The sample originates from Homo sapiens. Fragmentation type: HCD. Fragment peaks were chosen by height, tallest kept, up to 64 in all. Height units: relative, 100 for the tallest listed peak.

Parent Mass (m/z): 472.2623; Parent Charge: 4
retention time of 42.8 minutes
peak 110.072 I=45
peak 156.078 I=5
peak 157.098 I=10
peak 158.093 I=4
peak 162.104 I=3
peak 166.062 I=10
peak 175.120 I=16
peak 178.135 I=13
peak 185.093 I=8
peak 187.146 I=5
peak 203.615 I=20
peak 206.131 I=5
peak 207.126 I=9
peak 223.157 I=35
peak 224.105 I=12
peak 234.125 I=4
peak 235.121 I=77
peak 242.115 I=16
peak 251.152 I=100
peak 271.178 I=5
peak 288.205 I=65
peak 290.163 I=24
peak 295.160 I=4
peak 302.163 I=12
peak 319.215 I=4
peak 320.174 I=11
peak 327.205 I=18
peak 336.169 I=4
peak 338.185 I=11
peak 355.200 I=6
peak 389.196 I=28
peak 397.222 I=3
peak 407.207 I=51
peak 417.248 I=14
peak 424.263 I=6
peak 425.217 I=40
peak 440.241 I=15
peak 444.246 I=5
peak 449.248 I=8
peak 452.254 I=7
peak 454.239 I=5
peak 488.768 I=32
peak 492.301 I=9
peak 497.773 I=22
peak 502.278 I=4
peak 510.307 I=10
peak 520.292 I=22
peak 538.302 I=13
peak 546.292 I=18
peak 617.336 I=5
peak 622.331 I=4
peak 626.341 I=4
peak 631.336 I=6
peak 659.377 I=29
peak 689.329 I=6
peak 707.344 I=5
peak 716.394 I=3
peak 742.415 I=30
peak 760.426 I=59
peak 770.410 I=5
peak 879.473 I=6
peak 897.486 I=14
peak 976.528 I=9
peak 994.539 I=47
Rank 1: HLSSIPSGLPHTLEELR
Probability: 99%
Alternatives: none in contention
Formula: C83H136N24O26
Monoisotopic mass: 1885.0058 Da
Mass error: +7.6 ppm
Share of listed intensity explained: 81%
Residues whose order the peaks leave open: H1-L2, S7-L9
Annotation: 110.072 imm(H); 157.098 internal-PS-CO; 158.093 y1-NH3; 175.120 y1; 185.093 internal-PS; 207.126 internal-PH-CO; 223.157 a2; 224.105 internal-PSG-H2O; 235.121 internal-PH; 242.115 internal-PSG; 251.152 b2; 271.178 y2-NH3; 288.205 y2; 320.174 b3-H2O; 336.169 internal-PHT; 338.185 b3; 355.200 internal-IPSG; 397.222 a4; 407.207 b4-H2O; 417.248 y3; 425.217 b4; 440.241 y7-H2O++; 449.248 y7++; 452.254 internal-PSGLP; 488.768 y8-H2O++; 497.773 y8++; 510.307 a5; 520.292 b5-H2O; 538.302 b5; 546.292 y4; 626.341 y11++; 659.377 y5; 707.344 internal-PHTLEE; 742.415 y6-H2O; 760.426 y6; 879.473 y7-H2O; 897.486 y7; 976.528 y8-H2O; 994.539 y8